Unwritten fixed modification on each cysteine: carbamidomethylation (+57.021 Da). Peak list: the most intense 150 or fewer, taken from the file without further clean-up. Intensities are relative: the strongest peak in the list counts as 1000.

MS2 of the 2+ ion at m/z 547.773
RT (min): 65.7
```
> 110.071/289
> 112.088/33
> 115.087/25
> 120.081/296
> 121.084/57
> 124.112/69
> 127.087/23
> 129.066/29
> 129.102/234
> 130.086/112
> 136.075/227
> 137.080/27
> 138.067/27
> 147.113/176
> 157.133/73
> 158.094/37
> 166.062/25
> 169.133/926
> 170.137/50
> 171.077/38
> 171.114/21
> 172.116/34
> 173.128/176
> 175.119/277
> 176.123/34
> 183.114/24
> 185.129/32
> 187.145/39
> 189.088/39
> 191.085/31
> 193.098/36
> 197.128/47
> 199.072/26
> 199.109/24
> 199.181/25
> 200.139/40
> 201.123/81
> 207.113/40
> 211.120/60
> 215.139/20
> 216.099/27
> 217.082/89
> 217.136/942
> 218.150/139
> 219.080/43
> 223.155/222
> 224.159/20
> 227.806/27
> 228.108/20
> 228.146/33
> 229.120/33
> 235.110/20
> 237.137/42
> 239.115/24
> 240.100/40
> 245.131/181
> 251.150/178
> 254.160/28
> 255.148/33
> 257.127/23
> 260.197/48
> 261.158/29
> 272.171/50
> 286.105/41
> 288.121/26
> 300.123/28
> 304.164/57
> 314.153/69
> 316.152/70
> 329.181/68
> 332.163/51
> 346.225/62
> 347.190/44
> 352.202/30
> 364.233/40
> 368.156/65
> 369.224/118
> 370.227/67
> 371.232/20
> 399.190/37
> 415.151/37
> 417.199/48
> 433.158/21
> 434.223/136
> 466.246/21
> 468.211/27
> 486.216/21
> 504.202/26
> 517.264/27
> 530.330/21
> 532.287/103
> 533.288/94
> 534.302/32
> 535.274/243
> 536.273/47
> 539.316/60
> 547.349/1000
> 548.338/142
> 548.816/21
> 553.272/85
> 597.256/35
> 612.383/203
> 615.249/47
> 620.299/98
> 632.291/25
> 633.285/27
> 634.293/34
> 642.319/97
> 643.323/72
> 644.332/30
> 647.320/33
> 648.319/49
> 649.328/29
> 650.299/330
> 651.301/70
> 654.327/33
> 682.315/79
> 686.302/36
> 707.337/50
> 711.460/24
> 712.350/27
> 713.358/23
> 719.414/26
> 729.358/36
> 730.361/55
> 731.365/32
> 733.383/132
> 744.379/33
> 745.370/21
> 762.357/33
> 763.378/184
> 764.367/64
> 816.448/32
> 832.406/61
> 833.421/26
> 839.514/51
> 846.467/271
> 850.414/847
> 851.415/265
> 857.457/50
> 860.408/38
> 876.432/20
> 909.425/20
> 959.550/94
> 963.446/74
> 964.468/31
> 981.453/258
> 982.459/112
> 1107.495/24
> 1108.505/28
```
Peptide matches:
  IMSIDTSEAK: confident, 99%
Modifications: none
Monoisotopic mass: 1093.5325 Da
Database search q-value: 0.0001
Protein: Xanthine dehydrogenase/oxidase (Xdh, Q00519)
Location: 620-629
Measured neutral mass: 1093.531 Da
Fragment ions:
129.10	y1-H2O
130.09	y1-NH3
147.11	y1
200.14	y2-H2O
201.12	y2-NH3
217.14	a2
218.15	y2
245.13	b2
304.16	a3
314.15	b3-H2O
316.15	internal-SID
329.18	y3-H2O
332.16	b3
347.19	y3
417.20	y4-NH3
433.16	internal-DTSE
434.22	y4
517.26	y5-H2O
535.27	y5
536.27	y5 M+1
632.29	y6-H2O
650.30	y6
651.30	y6 M+1
745.37	y7-H2O
763.38	y7
832.41	y8-H2O
850.41	y8
851.42	y8 M+1
963.45	y9-H2O
981.45	y9
982.46	y9 M+1

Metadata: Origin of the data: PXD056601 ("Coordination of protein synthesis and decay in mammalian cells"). The sample analysed here came from Mus musculus. Enzymatic digestion was performed using trypsin. Tandem mass spectra were obtained on Orbitrap Exploris 480 by means of HCD fragmentation.